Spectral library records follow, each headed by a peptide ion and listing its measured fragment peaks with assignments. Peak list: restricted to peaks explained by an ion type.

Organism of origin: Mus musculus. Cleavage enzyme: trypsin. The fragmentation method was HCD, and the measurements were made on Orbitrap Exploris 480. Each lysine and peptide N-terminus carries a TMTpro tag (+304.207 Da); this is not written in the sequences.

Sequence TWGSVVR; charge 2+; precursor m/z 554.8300
158.093 162 <y_1-NH3>; 159.093 91 <imm W>; 175.120 1000 <y_1>; 257.163 123 <y_2-NH3>; 305.216 357 <tag ion>; 406.265 127 <b_1>; 442.277 102 <y_4-H2O>; 649.367 125 <b_3>;
703.393 152 <y_6>; 718.390 172 <b_4-H2O>; 736.399 327 <b_4>; 807.478 113 <a_5>; 835.469 205 <b_5>
Assignment confidence: 99%